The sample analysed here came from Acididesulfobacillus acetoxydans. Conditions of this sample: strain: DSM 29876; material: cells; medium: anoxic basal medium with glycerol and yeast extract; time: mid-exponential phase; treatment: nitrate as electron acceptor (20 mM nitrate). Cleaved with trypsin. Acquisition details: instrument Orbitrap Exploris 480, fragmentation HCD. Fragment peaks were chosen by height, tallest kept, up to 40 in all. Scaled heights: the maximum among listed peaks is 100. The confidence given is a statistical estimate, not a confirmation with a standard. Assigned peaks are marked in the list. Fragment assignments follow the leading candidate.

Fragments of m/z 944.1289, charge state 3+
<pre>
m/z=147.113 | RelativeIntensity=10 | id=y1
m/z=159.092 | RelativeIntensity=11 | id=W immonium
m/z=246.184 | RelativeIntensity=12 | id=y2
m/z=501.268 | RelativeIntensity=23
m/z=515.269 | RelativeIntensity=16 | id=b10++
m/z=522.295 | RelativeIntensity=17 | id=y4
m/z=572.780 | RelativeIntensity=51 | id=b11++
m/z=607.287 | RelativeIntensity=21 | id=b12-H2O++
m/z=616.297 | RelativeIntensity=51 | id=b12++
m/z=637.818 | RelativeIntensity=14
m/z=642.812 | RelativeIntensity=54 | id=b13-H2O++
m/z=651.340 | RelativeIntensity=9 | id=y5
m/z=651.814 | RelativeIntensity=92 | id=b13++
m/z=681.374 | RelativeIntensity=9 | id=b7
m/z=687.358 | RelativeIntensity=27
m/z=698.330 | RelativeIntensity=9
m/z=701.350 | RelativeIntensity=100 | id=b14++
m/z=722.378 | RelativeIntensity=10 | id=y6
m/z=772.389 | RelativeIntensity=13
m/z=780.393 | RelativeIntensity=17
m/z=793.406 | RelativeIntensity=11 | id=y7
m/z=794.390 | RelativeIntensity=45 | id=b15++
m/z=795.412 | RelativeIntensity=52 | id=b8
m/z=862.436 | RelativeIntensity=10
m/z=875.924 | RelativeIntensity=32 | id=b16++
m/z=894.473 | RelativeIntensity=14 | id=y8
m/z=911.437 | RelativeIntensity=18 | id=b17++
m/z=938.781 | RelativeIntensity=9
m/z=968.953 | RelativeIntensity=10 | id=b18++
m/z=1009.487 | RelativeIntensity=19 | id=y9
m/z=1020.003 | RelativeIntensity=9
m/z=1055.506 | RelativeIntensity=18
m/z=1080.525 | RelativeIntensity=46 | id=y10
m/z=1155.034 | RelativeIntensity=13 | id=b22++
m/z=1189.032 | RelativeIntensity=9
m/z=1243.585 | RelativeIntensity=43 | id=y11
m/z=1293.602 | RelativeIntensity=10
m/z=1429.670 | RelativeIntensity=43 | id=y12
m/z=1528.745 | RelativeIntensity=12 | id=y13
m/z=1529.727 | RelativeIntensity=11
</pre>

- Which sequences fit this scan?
  AGGRIPENPHDSAVWYADTAAEFEVK (99%)

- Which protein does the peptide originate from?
  Hydroxylamine reductase (hcp, A0A8S0W699), residues 103 to 128.

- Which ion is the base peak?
  The ion at m/z 701.350 is b14++, corresponding to the first 14 residues (AGGRIPENPHDSAV), charge 2+.

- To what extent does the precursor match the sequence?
  Error +10.3 ppm vs. calculated m/z 944.1192.

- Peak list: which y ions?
  y1, y2, y4, y5, y6, y7, y8, y9, y10, y11, y12 and y13.